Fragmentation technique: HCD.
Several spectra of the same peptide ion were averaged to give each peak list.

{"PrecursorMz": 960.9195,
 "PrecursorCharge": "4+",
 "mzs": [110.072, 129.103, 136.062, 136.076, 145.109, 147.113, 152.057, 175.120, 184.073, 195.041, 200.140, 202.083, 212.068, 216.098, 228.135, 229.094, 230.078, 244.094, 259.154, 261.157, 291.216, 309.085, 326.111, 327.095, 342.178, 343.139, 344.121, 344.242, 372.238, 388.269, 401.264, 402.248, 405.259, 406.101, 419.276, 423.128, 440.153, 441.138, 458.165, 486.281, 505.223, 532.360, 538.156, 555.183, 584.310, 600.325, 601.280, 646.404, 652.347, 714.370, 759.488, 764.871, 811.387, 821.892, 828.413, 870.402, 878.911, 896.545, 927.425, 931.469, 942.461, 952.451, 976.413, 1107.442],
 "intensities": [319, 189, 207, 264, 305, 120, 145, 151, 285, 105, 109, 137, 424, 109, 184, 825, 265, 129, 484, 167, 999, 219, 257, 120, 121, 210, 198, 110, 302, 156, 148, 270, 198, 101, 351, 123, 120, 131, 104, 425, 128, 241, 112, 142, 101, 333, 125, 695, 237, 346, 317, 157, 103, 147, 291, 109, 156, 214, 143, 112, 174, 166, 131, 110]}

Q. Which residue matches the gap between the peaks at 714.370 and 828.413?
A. The gap comes to 114.043. The residue that fits is asparagine (N), residue mass 114.043.

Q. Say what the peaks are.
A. 291.216 (y1 +K[iTRAQ4plex]); 419.276 (y2 +Q); 532.360 (y3 +I); 646.404 (y4 +N); 759.488 (y5 +I); 896.545 (y6 +H); 764.871 (y11++); 821.892 (y12++ +N); 878.911 (y13++ +N); 259.154 (b1 +[iTRAQ4plex]-N); 372.238 (b2 +I); 486.281 (b3 +N); 600.325 (b4 +N); 714.370 (b5 +N); 828.413 (b6 +N); 942.461 (b7 +N); 401.264 (y2-H2O); 402.248 (y2-NH3); 584.310 (y8-H2O++); 870.402 (y13-NH3++); 927.425 (y14-NH3++); 811.387 (b6-NH3); 344.242 (a2); 200.140 (internal-IN-CO); 202.083 (internal-ND-CO); 228.135 (internal-IN); 229.094 (internal-NN); 230.078 (internal-ND); 342.178 (internal-INN); 343.139 (internal-NNN); 344.121 (internal-NND); 458.165 (internal-NNND); 110.072 (immonium H); 145.109 (whole tag)

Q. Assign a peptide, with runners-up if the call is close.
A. [iTRAQ4plex]-NINNNNNNDNNNNNDNNNNNNDEC[Carbamidomethyl]HINIQK[iTRAQ4plex]
Estimated probability: 99%
Close rivals: none

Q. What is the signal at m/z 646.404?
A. m/z 646.404 is assigned as y4, that is, the last 4 residues (NIQK), charge 1+.